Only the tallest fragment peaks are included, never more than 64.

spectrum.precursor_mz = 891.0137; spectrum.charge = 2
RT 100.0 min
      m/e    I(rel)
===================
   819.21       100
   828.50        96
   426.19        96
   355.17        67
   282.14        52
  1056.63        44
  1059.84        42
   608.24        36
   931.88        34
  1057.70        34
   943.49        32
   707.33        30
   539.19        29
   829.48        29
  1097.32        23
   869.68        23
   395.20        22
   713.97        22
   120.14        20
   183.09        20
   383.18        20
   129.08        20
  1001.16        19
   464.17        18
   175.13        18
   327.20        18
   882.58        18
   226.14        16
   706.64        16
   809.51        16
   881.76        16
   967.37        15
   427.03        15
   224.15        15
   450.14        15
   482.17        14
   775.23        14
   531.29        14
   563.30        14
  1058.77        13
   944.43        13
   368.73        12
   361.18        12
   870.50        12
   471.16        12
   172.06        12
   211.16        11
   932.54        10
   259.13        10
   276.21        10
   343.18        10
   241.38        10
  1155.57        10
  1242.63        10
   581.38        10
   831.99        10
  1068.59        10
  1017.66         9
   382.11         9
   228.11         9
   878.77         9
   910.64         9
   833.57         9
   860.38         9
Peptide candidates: {"[Carbamyl]-TPIAISVLDPTVLKDR": "45%", "[Carbamyl]-TPIAISVIDPTVLKDR": "45%"}
Peak labels, assuming the first: 175.13 [y1 +R], 531.29 [y4 +LKD], 828.50 [y7 +PTV], 943.49 [y8 +D], 1056.63 [y9 +L], 1155.57 [y10 +V], 1242.63 [y11 +S], 713.97 [y13++ +AI], 819.21 [y15++ +PI], 355.17 [b3 +[Carbamyl]-TPI], 426.19 [b4 +A], 539.19 [b5 +I], 224.15 [b2-H2O], 608.24 [b6-H2O], 707.33 [b7-H2O], 327.20 [a3], 427.03 [b4 M+1], 829.48 [y7 M+1], 944.43 [y8 M+1], 1057.70 [y9 M+1]

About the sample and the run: The study covers Rhizobium sp. Leaf68 and Sphingomonas sp. Leaf257. Proteolysis: trypsin. Instrument: Orbitrap Fusion, HCD. Fragments were measured at unit resolution, so match them within 0.5 m/z.